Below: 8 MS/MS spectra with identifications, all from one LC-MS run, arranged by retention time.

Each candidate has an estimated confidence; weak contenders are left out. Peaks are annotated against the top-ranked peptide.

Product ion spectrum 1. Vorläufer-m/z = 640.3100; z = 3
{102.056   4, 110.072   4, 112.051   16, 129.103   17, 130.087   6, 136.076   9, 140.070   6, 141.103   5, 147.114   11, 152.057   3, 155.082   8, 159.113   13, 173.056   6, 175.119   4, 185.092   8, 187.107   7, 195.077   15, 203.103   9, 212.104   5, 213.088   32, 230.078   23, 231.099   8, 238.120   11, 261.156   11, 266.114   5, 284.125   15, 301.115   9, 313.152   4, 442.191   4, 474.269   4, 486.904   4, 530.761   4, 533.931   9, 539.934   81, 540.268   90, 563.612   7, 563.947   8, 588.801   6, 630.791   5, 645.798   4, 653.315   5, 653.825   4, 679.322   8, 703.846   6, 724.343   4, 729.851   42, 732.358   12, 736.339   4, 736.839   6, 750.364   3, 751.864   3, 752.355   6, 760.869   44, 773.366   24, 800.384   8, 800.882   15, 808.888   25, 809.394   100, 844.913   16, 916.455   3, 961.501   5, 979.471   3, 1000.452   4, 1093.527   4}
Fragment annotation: y1 = 147.114, y2 = 261.156, y8 = 961.501, y10++ = 588.801, y12++ = 703.846, y13++ = 732.358, y14++ = 760.869, y15++ = 809.394, y15+++ = 539.934, y16++ = 844.913, y16+++ = 563.612, b2 = 231.099, y1-H2O = 129.103, y1-NH3 = 130.087, y14-H2O++ = 751.864, y14-NH3++ = 752.355, y15-H2O++ = 800.384, y15-NH3++ = 800.882, b2-H2O = 213.088, b3-H2O = 284.125, a1 = 102.056, a2 = 203.103, int PGG = 212.104, int PGGT = 313.152, int PGGTE = 442.191, y15+++ M+1 = 540.268, y16+++ M+1 = 563.947
Putative IDs:
1. ETAPGGTESQSLRTNENK [confident, 99%]
Error: +2.8 ppm
Backbone bonds with an ion: 9 of 17

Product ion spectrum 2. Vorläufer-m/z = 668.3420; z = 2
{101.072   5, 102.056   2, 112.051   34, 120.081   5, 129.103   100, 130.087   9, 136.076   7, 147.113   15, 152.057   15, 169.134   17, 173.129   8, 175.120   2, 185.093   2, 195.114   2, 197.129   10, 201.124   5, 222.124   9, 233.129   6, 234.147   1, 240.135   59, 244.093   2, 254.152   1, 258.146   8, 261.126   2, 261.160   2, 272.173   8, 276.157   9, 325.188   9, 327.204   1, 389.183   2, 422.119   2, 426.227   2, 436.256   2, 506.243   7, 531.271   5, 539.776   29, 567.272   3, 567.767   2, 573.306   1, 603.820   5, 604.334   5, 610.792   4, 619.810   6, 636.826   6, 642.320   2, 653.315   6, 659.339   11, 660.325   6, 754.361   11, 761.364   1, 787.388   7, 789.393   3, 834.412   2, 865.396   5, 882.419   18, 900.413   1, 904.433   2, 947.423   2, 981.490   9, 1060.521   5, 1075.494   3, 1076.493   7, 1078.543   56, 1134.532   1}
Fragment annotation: y1 = 147.113, y2 = 276.157, y4 = 506.243, y5 = 653.315, y6 = 754.361, y7 = 882.419, y8 = 981.490, y9 = 1078.543, y9++ = 539.776, y10++ = 603.820, b2 = 258.146, b9 = 1060.521, y1-H2O = 129.103, y1-NH3 = 130.087, y7-NH3 = 865.396, y9-NH3++ = 531.271, b2-H2O = 240.135, b4-H2O = 436.256, a1 = 102.056, a3 = 327.204, parent-H2O++ = 659.339, int PV-CO = 169.134, int PV = 197.129, int PVQ = 325.188, int PVQTF = 573.306, imm. Q = 101.072, imm. F = 120.081
Putative IDs:
1. Q[Deamidated]KPVQTFTEEK [confident, 99%]
Error: -1.8 ppm
Backbone bonds with an ion: 9 of 10

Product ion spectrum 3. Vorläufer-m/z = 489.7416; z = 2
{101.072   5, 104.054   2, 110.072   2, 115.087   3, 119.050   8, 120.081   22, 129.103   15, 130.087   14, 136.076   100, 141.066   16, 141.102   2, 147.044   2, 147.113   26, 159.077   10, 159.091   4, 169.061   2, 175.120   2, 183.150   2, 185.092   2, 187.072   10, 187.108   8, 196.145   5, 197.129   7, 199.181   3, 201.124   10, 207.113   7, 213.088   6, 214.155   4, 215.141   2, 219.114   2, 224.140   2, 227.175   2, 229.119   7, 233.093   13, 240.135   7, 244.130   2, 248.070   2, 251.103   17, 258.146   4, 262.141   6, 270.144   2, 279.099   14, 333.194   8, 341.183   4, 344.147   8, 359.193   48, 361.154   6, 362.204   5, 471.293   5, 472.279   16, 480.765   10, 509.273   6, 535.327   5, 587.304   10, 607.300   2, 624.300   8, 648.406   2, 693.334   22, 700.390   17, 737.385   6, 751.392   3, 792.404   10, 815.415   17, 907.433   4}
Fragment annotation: y1 = 147.113, y2 = 262.141, y3 = 359.193, y4 = 472.279, y5 = 587.304, y6 = 700.390, y7 = 815.415, b2 = 279.099, y1-H2O = 129.103, y1-NH3 = 130.087, y2-H2O = 244.130, y3-H2O = 341.183, a2 = 251.103, int PN[Deamidated]-CO = 185.092, int DI-CO = 201.124, int PN[Deamidated] = 213.088, int DI = 229.119, int DID = 344.147, imm. Y = 136.076
Putative IDs:
1. YDIDLPN[Deamidated]K [confident, 99%]
Error: -2.0 ppm
Backbone bonds with an ion: 7 of 7

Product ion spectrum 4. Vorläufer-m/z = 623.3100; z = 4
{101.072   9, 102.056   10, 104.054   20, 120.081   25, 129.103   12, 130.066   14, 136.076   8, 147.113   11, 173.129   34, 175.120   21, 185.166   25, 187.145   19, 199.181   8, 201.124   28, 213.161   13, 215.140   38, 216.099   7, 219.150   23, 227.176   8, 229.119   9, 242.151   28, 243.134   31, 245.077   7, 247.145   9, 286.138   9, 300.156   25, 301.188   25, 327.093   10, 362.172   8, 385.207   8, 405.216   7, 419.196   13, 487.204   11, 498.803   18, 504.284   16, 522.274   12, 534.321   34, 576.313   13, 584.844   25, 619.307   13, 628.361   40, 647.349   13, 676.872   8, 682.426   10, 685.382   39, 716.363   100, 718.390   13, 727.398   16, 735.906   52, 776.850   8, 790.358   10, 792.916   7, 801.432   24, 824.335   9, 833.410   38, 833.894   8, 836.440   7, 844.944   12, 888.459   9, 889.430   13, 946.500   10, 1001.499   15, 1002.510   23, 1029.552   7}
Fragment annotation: y1 = 175.120, y6 = 682.426, y9++ = 498.803, y10++ = 534.321, y11++ = 584.844, y12++ = 628.361, y13++ = 685.382, y14++ = 735.906, y15++ = 801.432, y16++ = 844.944, y17++ = 888.459, y19++ = 1002.510, b2 = 243.134, b4 = 487.204, y13-NH3++ = 676.872, y14-NH3++ = 727.398, y15-NH3++ = 792.916, a2 = 215.140, imm. E = 102.056, imm. M = 104.054
Putative IDs:
1. LEEDIN[Deamidated]SSMTNSTAASRPPVTLR [probable, 95%]
Error: +1.6 ppm
Backbone bonds with an ion: 13 of 22

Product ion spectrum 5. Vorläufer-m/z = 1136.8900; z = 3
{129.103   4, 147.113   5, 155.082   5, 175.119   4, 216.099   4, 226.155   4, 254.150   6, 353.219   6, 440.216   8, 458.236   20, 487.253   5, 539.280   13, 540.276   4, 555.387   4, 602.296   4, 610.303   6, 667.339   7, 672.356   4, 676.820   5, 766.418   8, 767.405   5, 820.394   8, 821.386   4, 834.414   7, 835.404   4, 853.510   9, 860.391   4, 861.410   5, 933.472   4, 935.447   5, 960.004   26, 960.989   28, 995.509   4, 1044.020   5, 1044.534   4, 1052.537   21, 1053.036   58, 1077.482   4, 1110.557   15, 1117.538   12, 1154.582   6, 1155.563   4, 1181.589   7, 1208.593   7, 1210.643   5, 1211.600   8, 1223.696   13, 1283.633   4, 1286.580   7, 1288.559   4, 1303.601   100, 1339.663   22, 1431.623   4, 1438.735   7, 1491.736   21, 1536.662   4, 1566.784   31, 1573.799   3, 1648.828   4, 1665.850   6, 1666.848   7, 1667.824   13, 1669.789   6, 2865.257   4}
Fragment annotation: y1 = 175.119, y4 = 458.236, y12 = 1110.557, y13 = 1181.589, y15 = 1339.663, y16 = 1438.735, y18 = 1566.784, y19 = 1665.850, y22++ = 960.004, y24++ = 1053.036, y19-NH3 = 1648.828, int PGV = 254.150, int PGVV = 353.219, y19 M+1 = 1666.848
Putative IDs:
1. SRGPSGPPGPDGNKGEPGVVGAVGTAGPSGPSGLPGER [probable, 90%]
Error: -9.9 ppm
Backbone bonds with an ion: 10 of 37

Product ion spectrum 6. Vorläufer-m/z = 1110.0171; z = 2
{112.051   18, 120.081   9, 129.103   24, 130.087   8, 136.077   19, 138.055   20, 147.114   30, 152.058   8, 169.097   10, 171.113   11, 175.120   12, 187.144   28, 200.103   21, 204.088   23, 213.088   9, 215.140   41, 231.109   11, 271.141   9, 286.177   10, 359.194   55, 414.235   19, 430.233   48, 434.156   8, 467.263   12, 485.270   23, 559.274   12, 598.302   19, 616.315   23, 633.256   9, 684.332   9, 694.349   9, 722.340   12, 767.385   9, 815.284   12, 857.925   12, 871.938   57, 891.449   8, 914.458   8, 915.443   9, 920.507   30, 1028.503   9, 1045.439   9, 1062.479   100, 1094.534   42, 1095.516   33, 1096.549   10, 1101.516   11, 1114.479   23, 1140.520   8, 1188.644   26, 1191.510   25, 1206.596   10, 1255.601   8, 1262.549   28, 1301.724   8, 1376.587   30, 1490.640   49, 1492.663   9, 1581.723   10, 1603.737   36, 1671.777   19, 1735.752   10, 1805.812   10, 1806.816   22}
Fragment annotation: y1 = 147.114, y3 = 359.194, y4 = 430.233, y5 = 559.274, y6 = 722.340, y9 = 1062.479, y10 = 1191.510, y11 = 1262.549, y12 = 1376.587, y13 = 1490.640, y14 = 1603.737, y16 = 1805.812, b2 = 215.140, b3 = 286.177, b4 = 414.235, b5 = 485.270, b6 = 616.315, b10 = 1028.503, y1-H2O = 129.103, y1-NH3 = 130.087, y9-NH3 = 1045.439, b5-H2O = 467.263, b6-H2O = 598.302, b11-NH3 = 1140.520, a2 = 187.144, parent-NH3++ = 1101.516, int AP = 169.097, int AQ = 200.103, int PD = 213.088, int AQA = 271.141, int PDQYE = 633.256, imm. Y = 136.077
Putative IDs:
1. TLAQAMLNNAQ[Deamidated]PDQYEAPDK [confident, 98%]
Error: -0.7 ppm
Backbone bonds with an ion: 15 of 19

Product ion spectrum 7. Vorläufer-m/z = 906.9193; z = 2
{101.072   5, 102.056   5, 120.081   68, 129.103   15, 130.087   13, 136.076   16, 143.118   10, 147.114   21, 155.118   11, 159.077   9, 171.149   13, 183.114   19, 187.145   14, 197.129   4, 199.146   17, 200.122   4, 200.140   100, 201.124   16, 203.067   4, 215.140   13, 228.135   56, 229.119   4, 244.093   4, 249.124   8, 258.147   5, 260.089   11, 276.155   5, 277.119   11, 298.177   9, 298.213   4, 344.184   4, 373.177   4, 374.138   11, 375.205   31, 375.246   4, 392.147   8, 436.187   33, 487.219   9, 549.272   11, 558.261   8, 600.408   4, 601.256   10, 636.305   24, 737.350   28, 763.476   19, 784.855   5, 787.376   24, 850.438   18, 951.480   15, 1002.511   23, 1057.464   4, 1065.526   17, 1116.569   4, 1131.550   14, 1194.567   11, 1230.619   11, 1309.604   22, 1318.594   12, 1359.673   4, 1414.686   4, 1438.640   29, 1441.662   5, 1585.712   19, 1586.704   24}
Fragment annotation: y1 = 147.114, y2 = 276.155, y3 = 436.187, y4 = 549.272, y5 = 636.305, y6 = 737.350, y7 = 850.438, y8 = 951.480, y9 = 1065.526, y10 = 1194.567, y11 = 1309.604, y12 = 1438.640, y13 = 1585.712, b2 = 228.135, b3 = 375.205, y1-H2O = 129.103, y1-NH3 = 130.087, y2-H2O = 258.147, y13-NH3++ = 784.855, b4-NH3 = 487.219, b5-H2O = 601.256, a2 = 200.140, int SI-H2O = 183.114, int TL-CO = 187.145, int TL-H2O = 197.129, int SI = 201.124, int TL = 215.140, int Q[Deamidated]N = 244.093, int FE-CO = 249.124, int FE = 277.119, int FED-H2O = 374.138, int FED = 392.147, imm. E = 102.056, imm. F = 120.081, y13 M+1 = 1586.704
Putative IDs:
1. NLFEDQ[Deamidated]NTLTSIC[Carbamidomethyl]EK [probable, 95%]
Error: -0.4 ppm
Backbone bonds with an ion: 13 of 14

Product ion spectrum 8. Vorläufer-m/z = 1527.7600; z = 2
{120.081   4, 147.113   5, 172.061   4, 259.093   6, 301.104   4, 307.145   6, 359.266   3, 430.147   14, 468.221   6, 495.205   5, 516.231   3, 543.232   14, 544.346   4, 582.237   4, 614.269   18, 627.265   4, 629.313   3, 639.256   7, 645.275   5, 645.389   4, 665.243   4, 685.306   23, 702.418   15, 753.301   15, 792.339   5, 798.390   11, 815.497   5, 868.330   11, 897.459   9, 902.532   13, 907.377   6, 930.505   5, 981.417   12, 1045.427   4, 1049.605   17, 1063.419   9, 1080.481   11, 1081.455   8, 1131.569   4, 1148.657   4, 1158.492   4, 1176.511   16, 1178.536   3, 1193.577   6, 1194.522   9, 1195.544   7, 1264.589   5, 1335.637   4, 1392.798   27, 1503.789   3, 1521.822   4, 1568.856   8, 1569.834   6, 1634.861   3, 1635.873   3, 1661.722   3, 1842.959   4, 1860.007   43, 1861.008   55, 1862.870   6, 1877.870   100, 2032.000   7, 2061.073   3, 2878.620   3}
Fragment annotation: y1 = 147.113, y3 = 359.266, y5 = 544.346, y6 = 645.389, y7 = 702.418, y8 = 815.497, y9 = 902.532, y10 = 1049.605, y11 = 1148.657, y13 = 1392.798, y15 = 1634.861, y17 = 1860.007, y17++ = 930.505, b5 = 516.231, b6 = 645.275, b7 = 792.339, b8 = 907.377, b11 = 1194.522, b15 = 1661.722, y17-NH3 = 1842.959, b6-H2O = 627.265, b10-H2O = 1063.419, b11-H2O = 1176.511, int PQNQ = 468.221, imm. F = 120.081, y15 M+1 = 1635.873, y17 M+1 = 1861.008
Putative IDs:
1. LEDGTEFDSSLPQNQPFVFSLGTGQVIK as its M+1 isotope [probable, 90%]
Backbone bonds with an ion: 16 of 27

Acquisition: Sample: Homo sapiens. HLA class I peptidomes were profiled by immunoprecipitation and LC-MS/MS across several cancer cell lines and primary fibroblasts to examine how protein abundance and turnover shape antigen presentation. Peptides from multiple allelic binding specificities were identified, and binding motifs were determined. Sample details: material: cells; extract: HLA class I bound peptides (immunoprecipitation); fraction: SCX fraction 1. These are HCD spectra.